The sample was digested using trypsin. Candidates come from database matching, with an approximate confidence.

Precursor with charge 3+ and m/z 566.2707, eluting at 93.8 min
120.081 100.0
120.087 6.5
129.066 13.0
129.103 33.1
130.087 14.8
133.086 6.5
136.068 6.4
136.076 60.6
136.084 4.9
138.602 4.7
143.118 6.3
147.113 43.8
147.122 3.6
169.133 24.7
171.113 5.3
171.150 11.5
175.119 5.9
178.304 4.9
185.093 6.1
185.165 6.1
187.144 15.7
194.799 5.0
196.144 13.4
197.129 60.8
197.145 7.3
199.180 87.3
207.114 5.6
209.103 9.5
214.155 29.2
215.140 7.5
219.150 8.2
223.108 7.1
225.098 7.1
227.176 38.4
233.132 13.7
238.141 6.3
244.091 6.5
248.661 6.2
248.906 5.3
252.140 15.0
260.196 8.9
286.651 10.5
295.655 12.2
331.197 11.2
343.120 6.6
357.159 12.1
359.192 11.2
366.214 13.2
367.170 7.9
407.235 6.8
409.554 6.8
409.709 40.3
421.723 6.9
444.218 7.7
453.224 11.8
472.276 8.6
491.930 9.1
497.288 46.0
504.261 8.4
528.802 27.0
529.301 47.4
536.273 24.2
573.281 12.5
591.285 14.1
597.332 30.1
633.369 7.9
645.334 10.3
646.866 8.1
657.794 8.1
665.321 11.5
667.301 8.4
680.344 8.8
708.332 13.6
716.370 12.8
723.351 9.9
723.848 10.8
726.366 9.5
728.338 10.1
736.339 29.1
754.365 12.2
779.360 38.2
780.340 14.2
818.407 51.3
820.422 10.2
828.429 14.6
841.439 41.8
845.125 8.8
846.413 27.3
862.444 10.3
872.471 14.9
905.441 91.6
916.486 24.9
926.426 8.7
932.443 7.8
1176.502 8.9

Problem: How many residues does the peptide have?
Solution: A total of 14 residues.

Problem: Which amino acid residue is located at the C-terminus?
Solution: Lysine, i.e. K.

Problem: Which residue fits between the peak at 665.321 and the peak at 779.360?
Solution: The step is 114.039; asparagine (N) has residue mass 114.043 and matches it.

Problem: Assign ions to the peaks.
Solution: y1 147.113, y2 260.196, y3 407.235, y4 536.273, y5 665.321, y6 779.360, y7 926.426, y9 1176.502, y12 2+ 728.338, y1-H2O 129.103, y1-NH3 130.087, y4-CH4SO 472.276, b4-H2O 366.214, b5-NH3 504.261, b5-H2O 2+ 252.140, b6-NH3 591.285, b6-H2O 2+ 295.655, b7-NH3 754.365, a2 214.155, internal-AAHS 367.170, imm(F) 120.081, imm(Y) 136.076

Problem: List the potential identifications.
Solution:
1) QIAAHSYFNEEM[Oxidation]IK (confidence 0.99)

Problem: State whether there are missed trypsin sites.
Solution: None.

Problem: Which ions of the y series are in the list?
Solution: y1, y2, y3, y4, y5, y6, y7, y9 and y12.